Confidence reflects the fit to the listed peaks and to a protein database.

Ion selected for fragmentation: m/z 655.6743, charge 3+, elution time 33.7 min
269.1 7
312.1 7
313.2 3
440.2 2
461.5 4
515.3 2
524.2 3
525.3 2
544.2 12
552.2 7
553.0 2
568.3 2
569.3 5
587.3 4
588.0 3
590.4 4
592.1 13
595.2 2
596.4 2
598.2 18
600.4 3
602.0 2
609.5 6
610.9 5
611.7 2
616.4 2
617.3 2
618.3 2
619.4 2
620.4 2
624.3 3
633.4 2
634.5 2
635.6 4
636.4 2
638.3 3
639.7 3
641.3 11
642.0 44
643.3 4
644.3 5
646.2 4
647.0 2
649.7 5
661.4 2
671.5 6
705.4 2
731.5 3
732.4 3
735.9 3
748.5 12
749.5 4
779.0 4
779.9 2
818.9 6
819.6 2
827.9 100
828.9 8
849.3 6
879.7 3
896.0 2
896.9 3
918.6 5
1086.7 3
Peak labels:
| m/z | ion |
|---|---|
| 590.4 | y5 |
| 661.4 | y6 +A |
| 748.5 | y7 +S |
| 918.6 | y9 +GI |
| 1086.7 | y11 +PA |
| 671.5 | y14(2+) +PSA |
| 779.0 | y16(2+) +SK |
| 827.9 | y17(2+) +P |
| 312.1 | b2 +[Carbamyl]-MH |
| 624.3 | b5 +PSK |
| 609.5 | b12(2+) |
| 544.2 | y11(2+) or b11-18(2+) |
| 749.5 | y7+i |
Sequences that fit:
- [Carbamyl]-MHPSKPSAPAGISAESAKR (prob. 75%)
Observed mass: 1964.001 Da

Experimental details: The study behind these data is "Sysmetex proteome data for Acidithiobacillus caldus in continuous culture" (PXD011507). The sample derives from Acidithiobacillus caldus. Sample conditions: strain: DSM 8584; genome: GCF_000175575.2; setting: axenic continuous culture, 38 °C; medium: Mackintosh basal salt medium with 5 mM potassium tetrathionate, pH 2.0. The protein sample was treated with trypsin for digestion. Tandem mass spectra were obtained on LTQ Orbitrap Elite by means of CID fragmentation. Fragment m/z values are accurate only to about 0.5.